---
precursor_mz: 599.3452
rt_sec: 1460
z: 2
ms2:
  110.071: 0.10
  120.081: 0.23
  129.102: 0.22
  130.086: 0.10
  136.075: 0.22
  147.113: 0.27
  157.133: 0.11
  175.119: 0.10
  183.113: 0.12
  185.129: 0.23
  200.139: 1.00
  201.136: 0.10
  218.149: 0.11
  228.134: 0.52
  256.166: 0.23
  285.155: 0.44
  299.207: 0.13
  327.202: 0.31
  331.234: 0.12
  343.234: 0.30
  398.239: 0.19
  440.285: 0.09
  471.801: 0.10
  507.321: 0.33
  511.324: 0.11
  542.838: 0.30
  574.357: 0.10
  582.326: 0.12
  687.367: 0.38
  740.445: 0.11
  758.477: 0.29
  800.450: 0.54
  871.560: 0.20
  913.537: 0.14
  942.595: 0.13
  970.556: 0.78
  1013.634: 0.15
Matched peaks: 200.139 a2+, 970.556 y9+, 800.450 y7+, 228.134 b2+, 285.155 b3+, 687.367 y6+, 343.234 y3+, 147.113 y1+, 129.102 y1-H2O+, 398.239 b4+, 913.537 y8+, 582.326 y5-H2O+, 511.324 b5+, 130.086 y1-NH3+
Call: NLGLLSEQPVK (confident)
Monoisotopic mass: 1196.6765 Da; Bonds covered: 6 of 10; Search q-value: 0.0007; Residues the ladder does not order: N1-L2, S6-Q8, P9-V10

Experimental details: Proteins briefly run into SDS-PAGE, excised as a single band, trypsin-digested; peptides analysed by LC-MS/MS on an Orbitrap Astral. The sample: material: biological traces on historical clothing; extract: SDS-PAGE single band, trypsin digest. Enzymatic digestion was performed using trypsin. The experiment used Orbitrap Astral as its mass spectrometer.